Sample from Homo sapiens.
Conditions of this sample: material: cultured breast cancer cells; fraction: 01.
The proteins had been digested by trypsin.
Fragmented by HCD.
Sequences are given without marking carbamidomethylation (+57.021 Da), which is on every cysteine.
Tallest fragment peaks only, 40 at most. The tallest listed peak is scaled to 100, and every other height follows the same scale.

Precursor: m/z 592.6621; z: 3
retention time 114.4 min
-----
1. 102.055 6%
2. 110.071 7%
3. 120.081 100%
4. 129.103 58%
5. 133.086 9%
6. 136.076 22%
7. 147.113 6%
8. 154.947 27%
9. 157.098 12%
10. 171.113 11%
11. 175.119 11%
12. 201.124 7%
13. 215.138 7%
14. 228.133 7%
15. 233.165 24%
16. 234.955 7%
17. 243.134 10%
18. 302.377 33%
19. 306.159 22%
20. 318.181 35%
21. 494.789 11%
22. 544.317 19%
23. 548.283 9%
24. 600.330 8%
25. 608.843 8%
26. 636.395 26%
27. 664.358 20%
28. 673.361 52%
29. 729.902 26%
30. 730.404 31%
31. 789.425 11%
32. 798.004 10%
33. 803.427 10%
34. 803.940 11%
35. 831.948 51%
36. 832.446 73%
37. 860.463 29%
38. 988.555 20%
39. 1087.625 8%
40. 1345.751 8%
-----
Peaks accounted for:
| m/z | ion |
|---|---|
| 102.055 | immonium E |
| 120.081 | immonium F |
| 171.113 | b2+ |
| 175.119 | y1+ |
| 215.138 | int. IE-CO |
| 243.134 | int. IE |
| 306.159 | y2+ |
| 318.181 | b3+ |
| 494.789 | y8++ |
| 544.317 | y9++ |
| 548.283 | y4+ |
| 600.330 | y10-NH3++ |
| 608.843 | y10++ |
| 664.358 | y11-H2O++ |
| 673.361 | y11++ |
| 729.902 | y12++ |
| 730.404 | y12++ iso1 |
| 789.425 | y6+ |
| 803.427 | y13++ |
| 831.948 | y14++ |
| 832.446 | y14++ iso1 |
| 860.463 | y7+ |
| 988.555 | y8+ |
| 1087.625 | y9+ |
Likeliest peptide: IGFIEEVKAQILEMR
Posterior probability: 99%
Runners-up: -
Modifications: none | Formula: C80H134N20O23S | Error: -0.4 ppm | Explained intensity: 68% | Bonds covered: 12 of 14 | Taxon: Homo sapiens | Measured neutral mass: 1774.964 Da